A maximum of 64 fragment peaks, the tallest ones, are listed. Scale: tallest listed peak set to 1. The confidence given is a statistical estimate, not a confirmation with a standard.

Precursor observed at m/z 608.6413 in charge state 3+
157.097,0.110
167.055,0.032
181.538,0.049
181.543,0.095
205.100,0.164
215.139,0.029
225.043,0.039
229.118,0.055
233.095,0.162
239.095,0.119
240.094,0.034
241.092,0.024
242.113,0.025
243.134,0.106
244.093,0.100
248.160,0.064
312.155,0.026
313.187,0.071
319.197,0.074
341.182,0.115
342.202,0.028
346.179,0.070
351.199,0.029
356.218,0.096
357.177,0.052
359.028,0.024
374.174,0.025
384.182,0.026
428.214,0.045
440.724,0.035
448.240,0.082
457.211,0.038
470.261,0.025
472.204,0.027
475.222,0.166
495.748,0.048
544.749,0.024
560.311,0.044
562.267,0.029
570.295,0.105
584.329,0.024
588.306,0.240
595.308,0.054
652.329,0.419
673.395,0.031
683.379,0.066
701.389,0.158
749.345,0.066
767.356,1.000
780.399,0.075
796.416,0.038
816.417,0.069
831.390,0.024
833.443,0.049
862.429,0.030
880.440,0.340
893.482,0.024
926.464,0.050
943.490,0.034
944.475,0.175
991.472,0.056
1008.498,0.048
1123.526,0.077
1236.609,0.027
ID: TMLELLN[+0.9840]QLDGFEATK
Confidence in the match: secure, 99%
Mods: deamidation on N7; Molecular formula: C80H130N18O28S; Bond coverage: 13 of 15; Taxon: Homo sapiens; Neutral mass: 1822.902 Da; Residues whose order the peaks leave open: T1-M2, T15-K16
Assignments: 248.160 y2 +TK; 319.197 y3 +A; 448.240 y4 +E; 595.308 y5 +F; 652.329 y6 +G; 767.356 y7 +D; 384.182 y7^2+; 880.440 y8 +L; 440.724 y8^2+; 1008.498 y9 +Q; 1123.526 y10 +N[+0.9840]; 562.267 y10^2+; 1236.609 y11 +L; 796.416 y14^2+ +LEL; 233.095 b2 +TM; 346.179 b3 +L; 475.222 b4 +E; 588.306 b5 +L; 701.389 b6 +L; 816.417 b7 +N[+0.9840]; 944.475 b8 +Q; 749.345 y7-H2O; 862.429 y8-H2O; 991.472 y9-NH3; 495.748 y9-H2O^2+; 457.211 b4-H2O; 570.295 b5-H2O; 683.379 b6-H2O; 926.464 b8-H2O; 205.100 a2; 560.311 a5; 673.395 a6; 215.139 int LE-CO; 229.118 int LN[+0.9840]; 243.134 int LE; 244.093 int N[+0.9840]Q; 342.202 int LLN[+0.9840]; 356.218 int LEL; 357.177 int LN[+0.9840]Q; 374.174 int MLE; 470.261 int LLN[+0.9840]Q; 472.204 int N[+0.9840]QLD

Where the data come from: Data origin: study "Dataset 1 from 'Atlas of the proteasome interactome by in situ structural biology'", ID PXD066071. Species: Homo sapiens. The digestion used trypsin. Mass spectrometer used: Orbitrap Eclipse.